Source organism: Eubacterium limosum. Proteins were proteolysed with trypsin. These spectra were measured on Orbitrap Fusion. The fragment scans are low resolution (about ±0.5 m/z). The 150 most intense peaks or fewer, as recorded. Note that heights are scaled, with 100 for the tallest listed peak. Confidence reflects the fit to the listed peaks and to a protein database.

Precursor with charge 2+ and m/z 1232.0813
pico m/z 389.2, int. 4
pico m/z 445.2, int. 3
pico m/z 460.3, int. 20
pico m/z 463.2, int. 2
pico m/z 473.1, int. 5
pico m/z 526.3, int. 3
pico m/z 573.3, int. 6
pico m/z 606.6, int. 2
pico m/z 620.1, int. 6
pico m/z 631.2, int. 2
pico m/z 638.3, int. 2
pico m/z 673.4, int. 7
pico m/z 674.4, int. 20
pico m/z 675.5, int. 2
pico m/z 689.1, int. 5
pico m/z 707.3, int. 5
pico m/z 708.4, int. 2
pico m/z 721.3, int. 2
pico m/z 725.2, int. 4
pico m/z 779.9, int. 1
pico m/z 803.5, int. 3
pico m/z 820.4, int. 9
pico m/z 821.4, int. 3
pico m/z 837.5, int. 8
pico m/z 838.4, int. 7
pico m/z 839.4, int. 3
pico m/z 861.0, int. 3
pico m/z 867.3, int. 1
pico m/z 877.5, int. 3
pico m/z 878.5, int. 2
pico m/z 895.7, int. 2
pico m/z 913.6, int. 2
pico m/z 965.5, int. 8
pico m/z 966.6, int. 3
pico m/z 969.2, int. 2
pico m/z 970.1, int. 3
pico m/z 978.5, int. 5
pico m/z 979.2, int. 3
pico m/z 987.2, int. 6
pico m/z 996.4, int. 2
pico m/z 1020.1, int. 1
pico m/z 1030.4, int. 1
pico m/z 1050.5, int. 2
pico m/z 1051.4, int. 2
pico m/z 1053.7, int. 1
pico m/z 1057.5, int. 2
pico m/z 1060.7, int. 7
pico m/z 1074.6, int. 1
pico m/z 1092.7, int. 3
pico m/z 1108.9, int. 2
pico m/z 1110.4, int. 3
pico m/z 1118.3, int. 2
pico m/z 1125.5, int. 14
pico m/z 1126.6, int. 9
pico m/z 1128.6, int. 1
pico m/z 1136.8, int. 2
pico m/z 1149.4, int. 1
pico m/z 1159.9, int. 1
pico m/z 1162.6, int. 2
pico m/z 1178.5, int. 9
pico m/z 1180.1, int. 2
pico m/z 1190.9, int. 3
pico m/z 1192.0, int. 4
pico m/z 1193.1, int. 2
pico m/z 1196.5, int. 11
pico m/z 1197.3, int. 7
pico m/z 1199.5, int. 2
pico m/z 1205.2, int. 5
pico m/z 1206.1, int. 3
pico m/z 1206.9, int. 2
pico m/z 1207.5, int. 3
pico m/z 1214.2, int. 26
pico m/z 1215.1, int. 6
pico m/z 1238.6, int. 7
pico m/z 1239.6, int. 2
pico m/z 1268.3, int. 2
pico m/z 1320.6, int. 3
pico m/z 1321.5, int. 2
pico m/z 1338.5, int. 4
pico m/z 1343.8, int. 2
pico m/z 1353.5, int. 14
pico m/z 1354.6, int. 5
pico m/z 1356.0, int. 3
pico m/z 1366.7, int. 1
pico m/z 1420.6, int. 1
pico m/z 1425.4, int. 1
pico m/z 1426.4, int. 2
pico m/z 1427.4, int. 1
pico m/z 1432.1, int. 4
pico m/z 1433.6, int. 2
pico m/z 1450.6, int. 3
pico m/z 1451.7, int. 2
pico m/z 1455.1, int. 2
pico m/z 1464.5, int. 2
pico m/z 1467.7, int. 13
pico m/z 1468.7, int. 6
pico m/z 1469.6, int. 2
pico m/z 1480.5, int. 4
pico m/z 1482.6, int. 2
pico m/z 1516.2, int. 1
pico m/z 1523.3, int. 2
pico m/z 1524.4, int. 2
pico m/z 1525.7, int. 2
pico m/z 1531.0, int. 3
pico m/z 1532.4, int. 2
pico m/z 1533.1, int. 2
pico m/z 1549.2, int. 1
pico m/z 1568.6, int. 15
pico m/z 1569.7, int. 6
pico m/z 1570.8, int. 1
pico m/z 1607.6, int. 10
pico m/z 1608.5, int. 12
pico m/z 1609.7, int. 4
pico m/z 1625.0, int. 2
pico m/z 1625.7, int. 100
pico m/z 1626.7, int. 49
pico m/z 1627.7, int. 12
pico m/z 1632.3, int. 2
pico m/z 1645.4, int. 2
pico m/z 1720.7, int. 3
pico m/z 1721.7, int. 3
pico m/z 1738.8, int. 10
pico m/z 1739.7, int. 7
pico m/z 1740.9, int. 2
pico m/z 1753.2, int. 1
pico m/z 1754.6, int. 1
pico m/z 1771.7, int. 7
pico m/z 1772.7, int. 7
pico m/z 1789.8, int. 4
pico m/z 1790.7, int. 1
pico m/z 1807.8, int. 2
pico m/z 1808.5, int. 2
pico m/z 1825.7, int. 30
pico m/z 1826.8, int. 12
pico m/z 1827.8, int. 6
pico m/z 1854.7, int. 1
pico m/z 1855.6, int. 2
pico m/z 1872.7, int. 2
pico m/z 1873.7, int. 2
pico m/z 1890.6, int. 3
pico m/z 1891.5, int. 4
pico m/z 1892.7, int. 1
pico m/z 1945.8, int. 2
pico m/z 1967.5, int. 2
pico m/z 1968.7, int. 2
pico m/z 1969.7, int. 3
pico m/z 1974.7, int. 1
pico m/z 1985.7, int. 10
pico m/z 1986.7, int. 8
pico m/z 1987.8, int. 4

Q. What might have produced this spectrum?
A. EVDFFSIGTNDLC[+57.0215]QYTLAVDR (confidence 99%)

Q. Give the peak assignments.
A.
389.2  y3+
460.3  y4+
573.3  y5+
674.4  y6+
837.5  y7+
965.5  y8+
1125.5  y9+
1238.6  y10+
1353.5  y11+
1467.7  y12+
1568.6  y13+
1625.7  y14+
1738.8  y15+
1825.7  y16+
725.2  b6+
1110.4  b10+
1338.5  b12+
1789.8  b15+
1890.6  b16+
1450.6  y12-NH3+
1720.7  y15-H2O+
1721.7  y15-NH3+
473.1  b4-H2O+
620.1  b5-H2O+
707.3  b6-H2O+
877.5  b8-H2O+
1207.5  b11-H2O+
1320.6  b12-H2O+
1480.5  b13-H2O+
1771.7  b15-H2O+
1985.7  b17-H2O+
820.4  y7-NH3+ or b7-H2O+
675.5  y6+ M+1
708.4  b6-H2O+ M+1
878.5  b8-H2O+ M+1
966.6  y8+ M+1
1126.6  y9+ M+1
1239.6  y10+ M+1
1354.6  y11+ M+1
1451.7  y12-NH3+ M+1
1468.7  y12+ M+1
1569.7  y13+ M+1
1739.7  y15+ M+1
1790.7  b15+ M+1
1826.8  y16+ M+1
1986.7  b17-H2O+ M+1

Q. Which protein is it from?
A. Phosphoenolpyruvate-protein phosphotransferase (ptsP, A0AAC9QV29), residues 444 to 464; number of other genes with the same peptide: 1.